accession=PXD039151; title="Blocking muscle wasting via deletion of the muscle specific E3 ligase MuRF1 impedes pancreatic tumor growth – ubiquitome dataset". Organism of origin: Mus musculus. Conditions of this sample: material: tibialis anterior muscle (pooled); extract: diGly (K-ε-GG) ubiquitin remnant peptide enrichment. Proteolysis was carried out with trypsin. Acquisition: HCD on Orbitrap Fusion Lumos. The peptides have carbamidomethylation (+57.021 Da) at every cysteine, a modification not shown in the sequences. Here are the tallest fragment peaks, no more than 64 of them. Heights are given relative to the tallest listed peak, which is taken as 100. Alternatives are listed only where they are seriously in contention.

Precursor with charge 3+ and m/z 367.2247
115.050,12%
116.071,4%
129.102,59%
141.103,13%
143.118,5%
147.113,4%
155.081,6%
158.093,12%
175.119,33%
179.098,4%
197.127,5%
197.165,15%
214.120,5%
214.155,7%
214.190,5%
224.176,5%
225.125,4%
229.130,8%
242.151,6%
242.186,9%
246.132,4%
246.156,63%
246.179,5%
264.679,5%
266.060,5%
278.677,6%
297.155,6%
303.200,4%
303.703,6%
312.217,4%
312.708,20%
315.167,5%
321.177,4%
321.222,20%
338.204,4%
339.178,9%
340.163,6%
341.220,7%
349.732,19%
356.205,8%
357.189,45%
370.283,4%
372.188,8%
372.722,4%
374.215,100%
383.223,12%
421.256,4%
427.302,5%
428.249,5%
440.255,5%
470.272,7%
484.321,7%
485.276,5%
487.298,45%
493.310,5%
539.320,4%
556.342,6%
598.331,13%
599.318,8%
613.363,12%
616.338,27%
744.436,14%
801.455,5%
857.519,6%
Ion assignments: y1-NH3 (158.093), y1 (175.119), y3-NH3^2+ (179.098), int LQ-CO (214.155), a2 (214.190), b2-H2O (224.176), y2-NH3 (229.130), int LQ (242.151), b2 (242.186), y2 (246.156), y3-H2O (356.205), y3-NH3 (357.189), int K(+114.04)E (372.188), y3 (374.215), y4-NH3 (470.272), b3 (484.321), y4 (487.298), y5-H2O (598.331), y5-NH3 (599.318), b4 (613.363), y5 (616.338)
Match: KIK(+114.04)ELQAR
ID confidence: toss-up, 40%
Other candidates: K(+114.04)IKELQAR - long shot, 30%; K(+114.04)LKELQAR - long shot, 30%
Measured neutral mass: 1098.652 Da